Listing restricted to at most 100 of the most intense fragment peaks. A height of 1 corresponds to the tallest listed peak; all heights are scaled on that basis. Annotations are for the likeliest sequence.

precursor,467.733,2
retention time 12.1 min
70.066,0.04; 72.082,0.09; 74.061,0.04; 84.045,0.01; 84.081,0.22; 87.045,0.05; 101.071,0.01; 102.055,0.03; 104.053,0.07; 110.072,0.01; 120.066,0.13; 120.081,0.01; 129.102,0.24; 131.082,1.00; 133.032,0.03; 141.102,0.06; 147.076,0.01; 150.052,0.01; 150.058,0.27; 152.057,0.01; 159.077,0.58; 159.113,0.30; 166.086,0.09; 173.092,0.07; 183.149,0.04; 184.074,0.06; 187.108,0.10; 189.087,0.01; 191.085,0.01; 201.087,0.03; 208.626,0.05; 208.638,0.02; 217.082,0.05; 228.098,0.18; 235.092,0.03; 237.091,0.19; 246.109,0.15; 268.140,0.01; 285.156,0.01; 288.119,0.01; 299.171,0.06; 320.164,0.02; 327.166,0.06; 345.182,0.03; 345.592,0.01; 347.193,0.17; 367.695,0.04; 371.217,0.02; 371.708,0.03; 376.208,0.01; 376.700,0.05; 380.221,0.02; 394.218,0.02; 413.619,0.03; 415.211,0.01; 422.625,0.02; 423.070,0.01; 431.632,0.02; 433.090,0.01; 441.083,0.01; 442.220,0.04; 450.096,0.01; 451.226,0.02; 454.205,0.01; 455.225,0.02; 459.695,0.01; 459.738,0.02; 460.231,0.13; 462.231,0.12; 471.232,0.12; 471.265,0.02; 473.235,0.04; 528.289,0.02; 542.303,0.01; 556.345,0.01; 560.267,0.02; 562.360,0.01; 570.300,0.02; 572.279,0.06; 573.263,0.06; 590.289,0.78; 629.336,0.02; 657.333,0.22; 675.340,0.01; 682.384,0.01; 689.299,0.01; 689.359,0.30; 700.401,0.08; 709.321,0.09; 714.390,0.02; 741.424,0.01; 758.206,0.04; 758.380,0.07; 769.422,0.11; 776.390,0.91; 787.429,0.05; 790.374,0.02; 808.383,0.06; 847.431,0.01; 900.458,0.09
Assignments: a2 = 131.082 | y7 = 776.390 | y5 = 590.289 | b2 = 159.077 | internal-SV-CO = 159.113 | y6 = 689.359 | b3-H2O = 228.098 | b3 = 246.109 | y1 = 120.066 | y4 = 462.231 | internal-QRAD = 471.232 | internal-SV = 187.108 | immonium V = 72.082 | y7-H2O = 758.380 | y5-H2O = 572.279 | b4-H2O = 327.166 | y5-NH3 = 573.263 | y2-H2O = 217.082 | b5 = 473.235 | immonium T = 74.061 | y2 = 235.092 | y1-H2O = 102.055 | internal-SVQR = 471.265 | b6 = 629.336 | b5-H2O = 455.225 | immonium Q = 101.071 | immonium Q-NH3 = 84.045 | y8 = 847.431 | y8-H2O²⁺ = 415.211 | y3-H2O = 288.119
ID: SASVQRADT
Match probability: 0.99
Close rivals: none
PTMs: none | Molecular formula: C36H63N13O16 | Theoretical neutral mass: 933.4516 Da | Explained intensity: 61% | Backbone bonds with an ion: 8 of 8 | From protein: AN1-type zinc finger protein 5 (ZFAND5, O76080) | Location: 63-71 | Protein's organism: Homo sapiens | Measured neutral mass: 933.451 Da

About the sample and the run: The material is from Homo sapiens. A protease was not used on the sample before the peptides were measured. Acquisition instrument: Q Exactive HF.